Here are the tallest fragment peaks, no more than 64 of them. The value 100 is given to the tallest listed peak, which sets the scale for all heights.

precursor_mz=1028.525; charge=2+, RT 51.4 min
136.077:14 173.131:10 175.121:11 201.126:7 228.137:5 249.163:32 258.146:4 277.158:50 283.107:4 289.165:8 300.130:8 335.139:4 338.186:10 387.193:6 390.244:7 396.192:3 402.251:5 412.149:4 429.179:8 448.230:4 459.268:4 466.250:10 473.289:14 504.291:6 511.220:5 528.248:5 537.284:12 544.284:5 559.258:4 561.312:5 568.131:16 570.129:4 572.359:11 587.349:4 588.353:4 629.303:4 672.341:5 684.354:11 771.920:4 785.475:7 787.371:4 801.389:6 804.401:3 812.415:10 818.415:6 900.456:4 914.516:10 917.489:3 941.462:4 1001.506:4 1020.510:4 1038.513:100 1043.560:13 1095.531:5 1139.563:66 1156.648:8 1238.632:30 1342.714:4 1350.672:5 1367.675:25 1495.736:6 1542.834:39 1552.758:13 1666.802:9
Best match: YLINGQEVTPEQFAQYR [99%]
PTMs: none
Bonds covered: 15 of 16
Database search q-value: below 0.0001
Order taken from the database: Y1-L2
Identified fragments: 1038.51 = y8, 1139.56 = y9, 277.16 = b2, 249.16 = a2, 1238.63 = y10, 1367.68 = y11, 136.08 = imm. Y, 1552.76 = y13, 537.28 = y4, 684.35 = y5, 175.12 = y1, 812.42 = y6, 466.25 = y3, 173.13 = internal-VT-CO, 338.19 = y2, 1666.80 = y14, 429.18 = internal-NGQE, 390.24 = b3, 201.13 = internal-VT, 1495.74 = y12, 801.39 = b7-NH3, 504.29 = b4, 818.42 = b7, 228.14 = internal-IN, 561.31 = b5, 544.28 = b5-NH3, 672.34 = b6-NH3, 1020.51 = y8-H2O, 900.46 = b8-NH3, 1001.51 = b9-NH3, 941.46 = y7, 917.49 = b8

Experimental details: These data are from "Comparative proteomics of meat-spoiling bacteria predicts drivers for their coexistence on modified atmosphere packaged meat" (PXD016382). Sample conditions: material: bacterial cells; medium: meat simulation medium; time: exponential growth phase. The proteins had been digested by trypsin. Instrument = Q Exactive HF-X; fragmentation = HCD.